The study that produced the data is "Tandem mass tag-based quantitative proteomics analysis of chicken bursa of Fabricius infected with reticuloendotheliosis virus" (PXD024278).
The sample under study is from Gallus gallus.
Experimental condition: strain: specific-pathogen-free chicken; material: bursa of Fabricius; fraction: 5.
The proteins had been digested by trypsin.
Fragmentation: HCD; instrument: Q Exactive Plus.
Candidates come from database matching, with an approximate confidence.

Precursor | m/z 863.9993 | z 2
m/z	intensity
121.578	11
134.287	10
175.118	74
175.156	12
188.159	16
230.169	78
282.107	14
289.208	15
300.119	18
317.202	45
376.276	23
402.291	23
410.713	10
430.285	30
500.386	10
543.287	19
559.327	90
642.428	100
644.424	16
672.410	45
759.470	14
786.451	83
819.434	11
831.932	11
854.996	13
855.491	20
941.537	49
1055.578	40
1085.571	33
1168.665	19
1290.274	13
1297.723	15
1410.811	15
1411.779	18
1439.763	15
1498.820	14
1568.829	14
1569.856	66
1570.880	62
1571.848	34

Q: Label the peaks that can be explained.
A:
- 175.118: y1 +R
- 642.428: y6
- 941.537: y9 +PSN[+0.9840]
- 1055.578: y10 +N
- 1168.665: y11 +L
- 1297.723: y12 +E
- 1410.811: y13 +L
- 317.202: b1 +[+229.1629]-S
- 430.285: b2 +L
- 559.327: b3 +E
- 672.410: b4 +L
- 786.451: b5 +N
- 1085.571: b8 +PSN[+0.9840]
- 289.208: a1
- 402.291: a2
- 854.996: p-H2O^2
- 855.491: p-NH3^2
- 282.107: internal-PSN[+0.9840]-H2O
- 300.119: internal-PSN[+0.9840]
- 230.169: tag ion

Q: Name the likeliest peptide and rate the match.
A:
* [+229.1629]-SLELNPSN[+0.9840]AVALLR (very strong)

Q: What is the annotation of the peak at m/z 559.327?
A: The signal at m/z 559.327 is annotated b3: the first 3 residues (SLE), charge 1+.